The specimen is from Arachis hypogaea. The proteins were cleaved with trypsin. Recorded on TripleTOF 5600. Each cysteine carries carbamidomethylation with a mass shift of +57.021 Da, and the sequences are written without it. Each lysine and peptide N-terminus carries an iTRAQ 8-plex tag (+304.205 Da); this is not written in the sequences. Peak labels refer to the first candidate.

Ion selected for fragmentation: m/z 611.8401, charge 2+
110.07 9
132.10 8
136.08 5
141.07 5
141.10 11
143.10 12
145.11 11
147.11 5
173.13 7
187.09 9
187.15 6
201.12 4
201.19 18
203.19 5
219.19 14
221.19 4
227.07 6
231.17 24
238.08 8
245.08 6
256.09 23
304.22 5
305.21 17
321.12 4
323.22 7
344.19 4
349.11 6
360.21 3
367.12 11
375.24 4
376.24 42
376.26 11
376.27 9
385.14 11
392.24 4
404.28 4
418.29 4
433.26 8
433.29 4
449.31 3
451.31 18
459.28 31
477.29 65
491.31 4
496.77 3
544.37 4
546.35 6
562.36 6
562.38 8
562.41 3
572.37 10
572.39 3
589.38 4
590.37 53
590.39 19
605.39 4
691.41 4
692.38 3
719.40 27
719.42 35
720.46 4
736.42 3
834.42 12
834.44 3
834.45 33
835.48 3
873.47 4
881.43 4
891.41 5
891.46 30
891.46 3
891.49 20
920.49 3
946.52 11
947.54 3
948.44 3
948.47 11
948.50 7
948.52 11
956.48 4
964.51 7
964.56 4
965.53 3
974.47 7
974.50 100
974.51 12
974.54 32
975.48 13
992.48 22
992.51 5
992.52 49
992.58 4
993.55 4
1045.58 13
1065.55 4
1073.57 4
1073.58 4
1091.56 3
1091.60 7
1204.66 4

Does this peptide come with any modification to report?
Nope.

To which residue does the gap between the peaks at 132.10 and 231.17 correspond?
The observed gap, 99.07, agrees with the residue mass of valine (V), 99.07.

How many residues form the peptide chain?
9 residues in total.

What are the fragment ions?
ion	m/z
y1 +I	132.10
y2 +V	231.17
b1 +A	376.24
b2 +T	477.29
b3 +I	590.37
b4 +E	719.42
b5 +D	834.45
b6 +G	891.46
b7 +T	992.52
b8 +V	1091.60
b2-H2O	459.28
b3-H2O	572.37
b6-H2O	873.47
b7-H2O	974.51
b8-H2O	1073.58
a2	449.31
a3	562.38
whole tag	305.21

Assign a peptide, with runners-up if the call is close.
ATIEDGTVI (prob. 99%)

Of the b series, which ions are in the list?
b1, b2, b3, b4, b5, b6, b7 and b8.